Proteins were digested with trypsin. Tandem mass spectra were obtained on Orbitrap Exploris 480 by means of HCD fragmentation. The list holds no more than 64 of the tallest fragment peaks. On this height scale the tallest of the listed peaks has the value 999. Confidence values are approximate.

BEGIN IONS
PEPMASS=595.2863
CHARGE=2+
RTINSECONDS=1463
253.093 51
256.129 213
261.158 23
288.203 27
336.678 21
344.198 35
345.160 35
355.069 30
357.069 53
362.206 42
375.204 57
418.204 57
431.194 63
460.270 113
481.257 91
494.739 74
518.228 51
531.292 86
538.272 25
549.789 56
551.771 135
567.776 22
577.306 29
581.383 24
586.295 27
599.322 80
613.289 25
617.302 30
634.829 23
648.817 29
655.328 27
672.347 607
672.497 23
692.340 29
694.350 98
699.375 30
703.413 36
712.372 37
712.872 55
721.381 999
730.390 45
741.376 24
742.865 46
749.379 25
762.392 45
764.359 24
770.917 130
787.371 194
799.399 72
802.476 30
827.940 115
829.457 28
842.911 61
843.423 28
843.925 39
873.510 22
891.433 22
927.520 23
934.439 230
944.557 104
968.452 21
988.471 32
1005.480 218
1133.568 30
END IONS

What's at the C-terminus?
The residue is arginine (R).

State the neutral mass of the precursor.
M = (m/z − 1.00728) × 2 = 1188.558 Da.

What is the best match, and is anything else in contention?
SPAFDPDWVR [confident]

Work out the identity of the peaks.
- y5, 672.347
- y7, 934.439
- y8, 1005.480
- b3, 256.129
- y6, 787.371
- y9^2, 551.771
- y3, 460.270
- y8-NH3^2, 494.739
- int. PAFD, 431.194
- b5, 518.228
- y5-NH3, 655.328
- y5^2, 336.678

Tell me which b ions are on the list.
b3 and b5.

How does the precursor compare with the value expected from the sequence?
By calculation the m/z is 595.2855, which means an error of +1.4 ppm.